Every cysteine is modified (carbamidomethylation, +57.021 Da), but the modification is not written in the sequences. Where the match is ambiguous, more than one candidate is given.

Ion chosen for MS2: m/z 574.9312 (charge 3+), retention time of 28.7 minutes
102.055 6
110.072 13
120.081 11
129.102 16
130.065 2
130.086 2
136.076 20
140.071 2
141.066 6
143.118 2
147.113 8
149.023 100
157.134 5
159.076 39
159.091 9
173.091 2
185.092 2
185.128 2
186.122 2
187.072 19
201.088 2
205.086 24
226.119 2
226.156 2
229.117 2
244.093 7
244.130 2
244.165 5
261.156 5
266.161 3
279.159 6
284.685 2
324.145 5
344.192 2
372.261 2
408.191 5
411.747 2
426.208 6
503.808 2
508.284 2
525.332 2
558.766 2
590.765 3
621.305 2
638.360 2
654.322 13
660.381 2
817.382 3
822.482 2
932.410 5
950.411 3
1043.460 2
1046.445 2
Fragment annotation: y1 at 147.113, y2 at 261.156, y3 at 408.191, y5 at 621.305, y9 at 1043.460, y10^2 at 590.765, b2 at 187.072, b3 at 244.093, y1-H2O at 129.102, y1-NH3 at 130.086, y2-NH3 at 244.130, y3-CH4SO at 344.192, y10-CH4SO^2 at 558.766, a2 at 159.076, imm H at 110.072, imm F at 120.081, imm W at 159.091
Sequence: DAGLWHGM(+15.99)FANVM(+15.99)NK
Match probability: 0.99
Formula: C75H111N21O22S2; Calculated monoisotopic mass: 1721.7654 Da; Matched intensity: 37%; Backbone bonds with an ion: 8 of 14; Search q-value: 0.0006; Protein: Disco-interacting protein 2 homolog B (DIP2B, Q9P265); Organism: Homo sapiens; Residues the ladder does not order: D1-A2, L4-W5, G7-A10, N11-V12

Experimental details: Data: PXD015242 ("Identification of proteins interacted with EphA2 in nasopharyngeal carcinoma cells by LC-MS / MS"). Sample origin: Homo sapiens. Sample details: strain: 5-8F nasopharyngeal carcinoma cell line; material: cell lysate; health: nasopharyngeal carcinoma; extract: anti-EphA2 co-immunoprecipitate, SDS-PAGE in-gel tryptic digest. Proteins were cut into peptides with trypsin. Setup: Q Exactive, HCD.